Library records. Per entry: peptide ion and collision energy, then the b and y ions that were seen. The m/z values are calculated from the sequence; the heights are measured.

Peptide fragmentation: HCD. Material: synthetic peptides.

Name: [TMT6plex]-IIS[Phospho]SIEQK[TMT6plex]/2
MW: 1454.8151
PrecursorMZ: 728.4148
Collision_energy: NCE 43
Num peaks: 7
343.254 100 b_1
376.276 19 y_1
456.338 11 b_2
504.334 12 y_2
633.377 9 y_3
746.461 3 y_4
833.493 2 y_5

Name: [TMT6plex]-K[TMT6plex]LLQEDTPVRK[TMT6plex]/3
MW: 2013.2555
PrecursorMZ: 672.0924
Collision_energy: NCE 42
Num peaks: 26
294.218 8 b_1 2+
350.760 8 b_2 2+
364.753 10 y_4 2+
376.276 39 y_1
407.302 9 b_3 2+
415.276 100 y_5 2+
471.331 10 b_4 2+
472.790 8 y_6 2+
532.377 2 y_2
535.852 3 b_5 2+
587.428 21 b_1
593.366 29 b_6 2+
643.890 6 b_7 2+
700.512 9 b_2
714.425 5 y_10 2+
728.498 7 y_4
813.596 6 b_3
820.001 3 b_10 2+
829.546 27 y_5
941.655 8 b_4
944.573 5 y_6
1070.697 8 b_5
1185.724 32 b_6
1201.674 3 y_8
1314.758 5 y_9
1427.842 3 y_10

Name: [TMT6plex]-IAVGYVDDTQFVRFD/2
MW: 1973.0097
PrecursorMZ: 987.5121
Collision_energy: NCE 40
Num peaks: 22
281.113 7 y_2
343.254 98 b_1
414.291 100 b_2
437.214 12 y_3
513.360 40 b_3
536.283 7 y_4
570.381 38 b_4
683.351 6 y_5
733.445 35 b_5
811.410 7 y_6
832.513 17 b_6
847.459 3 b_13 2+
912.457 71 y_7
947.540 14 b_7
1027.484 34 y_8
1062.567 18 b_8
1142.511 5 y_9
1163.615 4 b_9
1291.673 5 b_10
1461.664 12 y_12
1560.733 4 y_13
1631.770 6 y_14

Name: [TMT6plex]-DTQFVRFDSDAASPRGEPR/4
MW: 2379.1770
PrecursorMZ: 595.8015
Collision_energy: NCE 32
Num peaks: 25
175.119 9 y_1
272.172 92 y_2
345.197 5 b_1
356.198 2 y_6 2+
446.245 1 b_2
458.236 2 y_4
470.752 33 y_9 2+
488.774 4 b_6 2+
571.781 9 y_11 2+
574.303 7 b_3
619.822 14 b_8 2+
629.295 4 y_12 2+
641.657 2 b_15 3+
645.654 1 y_17 3+
660.664 3 b_16 3+
663.338 1 b_9 2+
679.336 6 y_18 3+
702.829 8 y_13 2+
703.678 100 b_17 3+
720.852 40 b_10 2+
736.029 2 b_18 3+
756.370 7 b_11 2+
791.889 7 b_12 2+
820.440 1 b_5
835.405 3 b_13 2+

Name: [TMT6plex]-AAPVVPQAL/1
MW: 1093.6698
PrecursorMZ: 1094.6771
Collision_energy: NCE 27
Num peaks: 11
301.207 4 b_1
372.244 17 b_2
428.250 16 y_4
469.297 2 b_3
527.319 3 y_5
568.366 22 b_4
667.434 100 b_5
723.440 9 y_7
794.477 3 y_8
892.545 4 b_7
963.582 6 b_8

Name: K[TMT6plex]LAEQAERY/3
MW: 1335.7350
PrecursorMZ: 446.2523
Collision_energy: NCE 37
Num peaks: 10
182.081 14 y_1
338.182 19 y_2
467.225 18 y_3
471.349 100 b_2
538.262 59 y_4
542.386 51 b_3
666.321 49 y_5
671.429 17 b_4
795.363 23 y_6
866.400 11 y_7

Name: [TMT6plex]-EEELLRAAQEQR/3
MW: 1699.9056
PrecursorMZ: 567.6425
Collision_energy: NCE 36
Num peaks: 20
175.119 43 y_1
303.178 92 y_2
359.213 9 b_1
429.731 4 y_7 2+
432.220 8 y_3
488.255 21 b_2
500.287 23 b_6 2+
542.815 32 y_9 2+
560.279 13 y_4
571.324 19 b_8 2+
607.336 19 y_10 2+
617.298 58 b_3
631.316 23 y_5
635.354 42 b_9 2+
671.857 17 y_11 2+
699.875 100 b_10 2+
702.353 47 y_6
730.382 53 b_4
763.904 36 b_11 2+
843.466 13 b_5

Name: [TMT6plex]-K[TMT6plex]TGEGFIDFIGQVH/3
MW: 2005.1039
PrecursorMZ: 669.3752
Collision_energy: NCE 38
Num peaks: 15
156.077 52 y_1
255.145 10 y_2
437.774 5 b_4 2+
440.225 4 y_4
466.284 5 b_5 2+
539.818 17 b_6 2+
587.428 2 b_1
596.361 8 b_7 2+
653.874 100 b_8 2+
727.408 36 b_9 2+
783.950 8 b_10 2+
812.461 8 b_11 2+
876.490 3 b_12 2+
1078.630 2 b_6
1306.741 3 b_8

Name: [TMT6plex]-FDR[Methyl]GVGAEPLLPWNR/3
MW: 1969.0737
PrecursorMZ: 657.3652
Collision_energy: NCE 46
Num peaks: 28
175.119 88 y_1
286.651 9 y_4 2+
289.162 11 y_2
331.695 16 b_3 2+
360.206 7 b_4 2+
377.239 48 b_1
409.740 3 b_5 2+
438.250 17 b_6 2+
473.769 26 b_7 2+
475.241 21 y_3
492.266 100 b_2
538.290 78 b_8 2+
572.294 88 y_4
586.817 100 b_9 2+
643.359 29 b_10 2+
685.378 20 y_5
699.901 5 b_11 2+
739.915 4 y_13 2+
798.462 10 y_6
875.494 7 b_6
895.515 25 y_7
946.531 5 b_7
1024.557 2 y_8
1075.573 15 b_8
1095.595 2 y_9
1152.616 4 y_10
1285.710 3 b_10
1308.706 2 y_12

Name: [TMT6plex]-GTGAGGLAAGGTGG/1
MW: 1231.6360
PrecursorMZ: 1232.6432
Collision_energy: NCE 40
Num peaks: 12
234.108 1 y_3
287.192 23 b_1
388.239 23 b_2
445.261 37 b_3
516.298 34 b_4
573.319 39 b_5
630.341 100 b_6
743.425 48 b_7
814.462 26 b_8
885.499 7 b_9
942.521 3 b_10
999.542 2 b_11

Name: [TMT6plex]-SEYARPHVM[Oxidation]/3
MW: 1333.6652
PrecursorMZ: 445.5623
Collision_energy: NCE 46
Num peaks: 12
166.053 48 y_1
265.122 9 y_2
317.202 39 b_1
418.727 21 b_5 2+
446.245 100 b_2
467.253 14 b_6 2+
535.783 4 b_7 2+
609.308 56 b_3
680.345 37 b_4
726.372 5 y_6
889.435 8 y_7
933.499 3 b_6

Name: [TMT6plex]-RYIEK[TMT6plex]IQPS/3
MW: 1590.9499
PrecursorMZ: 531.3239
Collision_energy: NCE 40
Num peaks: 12
106.050 7 y_1
193.639 5 b_1 2+
203.103 100 y_2
275.171 3 b_2 2+
386.271 6 b_1
396.234 10 b_4 2+
549.335 1 b_2
574.863 78 b_5 2+
631.405 25 b_6 2+
695.435 12 b_7 2+
791.461 7 b_4
1148.719 3 b_5

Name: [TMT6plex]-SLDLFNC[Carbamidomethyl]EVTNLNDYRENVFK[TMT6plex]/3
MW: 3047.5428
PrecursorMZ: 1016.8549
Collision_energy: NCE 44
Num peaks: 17
317.202 31 b_1
376.276 25 y_1
430.286 15 b_2
523.344 16 y_2
545.313 100 b_3
592.835 10 y_7 2+
622.413 4 y_3
658.397 33 b_4
736.456 5 y_4
805.466 16 b_5
865.498 5 y_5
919.509 12 b_6
1079.539 4 b_7
1184.662 9 y_7
1208.582 7 b_8
1307.650 1 b_9
1741.907 2 y_12